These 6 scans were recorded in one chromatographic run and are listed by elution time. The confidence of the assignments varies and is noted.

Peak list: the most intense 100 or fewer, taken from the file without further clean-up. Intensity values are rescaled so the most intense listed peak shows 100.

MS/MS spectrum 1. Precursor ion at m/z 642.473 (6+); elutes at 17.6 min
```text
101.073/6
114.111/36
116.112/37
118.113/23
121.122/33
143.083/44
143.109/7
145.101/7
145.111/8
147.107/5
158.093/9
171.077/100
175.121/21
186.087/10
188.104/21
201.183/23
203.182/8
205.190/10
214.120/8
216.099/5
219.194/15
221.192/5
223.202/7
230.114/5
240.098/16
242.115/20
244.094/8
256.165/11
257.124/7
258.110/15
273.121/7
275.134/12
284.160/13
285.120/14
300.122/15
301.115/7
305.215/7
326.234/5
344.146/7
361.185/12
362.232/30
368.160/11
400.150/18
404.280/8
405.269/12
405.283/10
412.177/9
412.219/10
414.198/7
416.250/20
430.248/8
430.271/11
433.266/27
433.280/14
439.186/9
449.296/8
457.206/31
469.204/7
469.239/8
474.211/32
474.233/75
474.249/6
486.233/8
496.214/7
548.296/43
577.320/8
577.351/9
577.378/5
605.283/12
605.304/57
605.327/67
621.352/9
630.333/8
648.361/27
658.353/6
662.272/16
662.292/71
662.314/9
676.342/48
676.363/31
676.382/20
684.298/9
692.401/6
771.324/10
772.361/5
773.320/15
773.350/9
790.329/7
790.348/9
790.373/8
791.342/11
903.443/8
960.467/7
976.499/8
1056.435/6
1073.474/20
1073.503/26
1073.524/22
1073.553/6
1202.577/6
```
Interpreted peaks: -
Proposed sequence: unknown

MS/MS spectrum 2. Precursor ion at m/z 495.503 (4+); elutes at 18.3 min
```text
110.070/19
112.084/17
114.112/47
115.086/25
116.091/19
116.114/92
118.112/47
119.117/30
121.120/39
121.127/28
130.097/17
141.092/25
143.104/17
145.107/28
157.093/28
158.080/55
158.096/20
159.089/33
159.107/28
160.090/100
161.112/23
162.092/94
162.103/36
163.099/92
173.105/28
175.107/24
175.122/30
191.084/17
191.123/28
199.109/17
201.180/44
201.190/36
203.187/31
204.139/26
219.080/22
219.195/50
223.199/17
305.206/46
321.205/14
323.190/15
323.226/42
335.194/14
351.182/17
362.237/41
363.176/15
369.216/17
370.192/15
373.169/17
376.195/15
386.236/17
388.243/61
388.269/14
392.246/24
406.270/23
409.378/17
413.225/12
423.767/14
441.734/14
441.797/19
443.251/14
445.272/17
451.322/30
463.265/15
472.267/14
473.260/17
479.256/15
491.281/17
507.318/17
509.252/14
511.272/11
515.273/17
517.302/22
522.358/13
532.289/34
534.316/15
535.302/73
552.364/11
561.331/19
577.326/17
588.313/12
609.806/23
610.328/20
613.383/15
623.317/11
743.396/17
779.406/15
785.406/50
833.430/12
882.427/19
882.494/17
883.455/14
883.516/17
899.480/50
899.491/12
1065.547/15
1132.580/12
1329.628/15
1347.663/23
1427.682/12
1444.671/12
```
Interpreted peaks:
mz,ion
175.122,y1
532.289,y4
899.480,y8
609.806,y11(2+)
1347.663,y12
535.302,b2
785.406,y7-NH3
441.734,y8-NH3(2+)
1329.628,y12-H2O
1427.682,y13-NH3
517.302,b2-H2O
743.396,b4-H2O
507.318,a2
114.112,reporter
116.114,reporter
118.112,reporter
119.117,reporter
121.120,reporter
Proposed sequence: (+304.21)-TEPESMTPGGRPPYR
Assignment confidence: fairly confident
Modifications: an iTRAQ 8-plex tag on the N-terminus
Share of listed intensity explained: 24%
Protein: Signal induced proliferation associated 1 like 3 (SIPA1L3, A0ABI8AM40)

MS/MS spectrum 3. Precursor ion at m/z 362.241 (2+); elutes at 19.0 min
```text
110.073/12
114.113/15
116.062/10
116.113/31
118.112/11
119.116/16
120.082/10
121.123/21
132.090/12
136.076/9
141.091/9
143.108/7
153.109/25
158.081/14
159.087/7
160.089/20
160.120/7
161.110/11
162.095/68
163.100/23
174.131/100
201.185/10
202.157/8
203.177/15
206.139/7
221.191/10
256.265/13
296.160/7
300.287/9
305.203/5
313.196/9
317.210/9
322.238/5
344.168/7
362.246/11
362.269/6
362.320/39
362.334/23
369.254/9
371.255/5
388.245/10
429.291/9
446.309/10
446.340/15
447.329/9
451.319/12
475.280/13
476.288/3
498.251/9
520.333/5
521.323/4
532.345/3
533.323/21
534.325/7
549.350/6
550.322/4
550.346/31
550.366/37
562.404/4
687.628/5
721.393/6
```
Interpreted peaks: -
Proposed sequence: no confident match

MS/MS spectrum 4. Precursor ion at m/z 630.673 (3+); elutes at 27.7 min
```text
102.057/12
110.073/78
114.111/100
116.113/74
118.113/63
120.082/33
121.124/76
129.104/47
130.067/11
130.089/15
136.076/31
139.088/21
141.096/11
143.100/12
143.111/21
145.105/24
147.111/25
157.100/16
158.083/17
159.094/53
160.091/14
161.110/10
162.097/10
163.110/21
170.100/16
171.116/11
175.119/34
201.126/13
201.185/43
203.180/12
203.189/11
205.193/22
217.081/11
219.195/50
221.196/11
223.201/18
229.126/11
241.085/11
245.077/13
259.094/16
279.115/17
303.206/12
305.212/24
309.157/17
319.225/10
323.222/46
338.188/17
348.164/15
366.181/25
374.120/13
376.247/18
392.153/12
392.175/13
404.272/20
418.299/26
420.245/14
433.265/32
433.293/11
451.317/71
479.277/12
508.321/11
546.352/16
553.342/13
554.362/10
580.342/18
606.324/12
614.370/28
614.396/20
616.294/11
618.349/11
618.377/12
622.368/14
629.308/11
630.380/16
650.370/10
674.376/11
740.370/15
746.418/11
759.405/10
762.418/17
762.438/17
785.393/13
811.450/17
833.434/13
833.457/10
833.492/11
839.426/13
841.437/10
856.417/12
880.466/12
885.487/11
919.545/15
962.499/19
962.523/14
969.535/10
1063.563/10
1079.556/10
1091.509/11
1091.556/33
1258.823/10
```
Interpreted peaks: -
Proposed sequence: unassigned

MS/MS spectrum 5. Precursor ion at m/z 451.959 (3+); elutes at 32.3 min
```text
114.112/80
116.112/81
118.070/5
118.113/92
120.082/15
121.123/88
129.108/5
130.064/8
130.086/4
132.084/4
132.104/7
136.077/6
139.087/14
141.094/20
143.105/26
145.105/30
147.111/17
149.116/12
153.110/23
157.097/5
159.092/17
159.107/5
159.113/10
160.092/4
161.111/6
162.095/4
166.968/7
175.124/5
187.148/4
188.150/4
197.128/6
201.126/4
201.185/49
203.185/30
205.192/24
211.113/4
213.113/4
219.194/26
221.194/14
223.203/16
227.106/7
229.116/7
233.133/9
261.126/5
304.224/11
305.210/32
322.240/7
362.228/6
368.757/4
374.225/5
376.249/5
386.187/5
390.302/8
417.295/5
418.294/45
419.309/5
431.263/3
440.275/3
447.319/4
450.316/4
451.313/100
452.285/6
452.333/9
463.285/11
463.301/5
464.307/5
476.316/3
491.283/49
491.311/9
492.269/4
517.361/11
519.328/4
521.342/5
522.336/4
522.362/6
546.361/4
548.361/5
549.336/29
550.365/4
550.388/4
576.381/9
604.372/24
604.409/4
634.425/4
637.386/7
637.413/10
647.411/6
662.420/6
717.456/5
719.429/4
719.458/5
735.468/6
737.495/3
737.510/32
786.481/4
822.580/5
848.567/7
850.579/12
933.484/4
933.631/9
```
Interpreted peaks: -
Proposed sequence: none found

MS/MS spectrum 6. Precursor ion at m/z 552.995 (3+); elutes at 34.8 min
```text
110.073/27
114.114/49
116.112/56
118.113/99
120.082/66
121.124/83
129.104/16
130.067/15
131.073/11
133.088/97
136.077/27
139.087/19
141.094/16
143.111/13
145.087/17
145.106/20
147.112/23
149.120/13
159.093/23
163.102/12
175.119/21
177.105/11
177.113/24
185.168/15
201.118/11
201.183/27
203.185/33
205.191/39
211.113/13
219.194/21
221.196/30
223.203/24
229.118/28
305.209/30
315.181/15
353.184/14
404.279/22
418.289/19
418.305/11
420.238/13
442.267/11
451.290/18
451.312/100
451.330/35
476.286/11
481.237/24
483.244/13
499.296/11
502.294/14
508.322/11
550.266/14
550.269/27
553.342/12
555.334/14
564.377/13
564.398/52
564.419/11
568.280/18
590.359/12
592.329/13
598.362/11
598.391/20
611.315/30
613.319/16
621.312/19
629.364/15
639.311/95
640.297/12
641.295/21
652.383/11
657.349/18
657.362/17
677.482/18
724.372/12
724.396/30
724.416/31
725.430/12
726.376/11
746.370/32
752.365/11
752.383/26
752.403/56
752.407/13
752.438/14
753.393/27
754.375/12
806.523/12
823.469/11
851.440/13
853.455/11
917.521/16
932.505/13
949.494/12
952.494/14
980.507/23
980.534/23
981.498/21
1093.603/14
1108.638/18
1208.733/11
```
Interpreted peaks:
mz,ion
451.312,y1
564.398,y2
677.482,y3
806.523,y4
420.238,b1
851.440,b5
980.507,b6
952.494,a6
305.209,intact tag
114.114,reporter
116.112,reporter
118.113,reporter
Proposed sequence: (+304.21)-DSTRSELLK(+304.21)
Assignment confidence: tentative

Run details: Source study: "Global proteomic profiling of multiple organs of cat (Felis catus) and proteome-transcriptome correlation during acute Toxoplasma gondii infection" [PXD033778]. Biological source: Felis catus. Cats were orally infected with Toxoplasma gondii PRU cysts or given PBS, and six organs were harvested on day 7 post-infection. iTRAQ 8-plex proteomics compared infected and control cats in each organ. Sample details: time: 7 days post-infection. For digestion, trypsin was used. The mass spectrometer used for acquisition was TripleTOF 5600.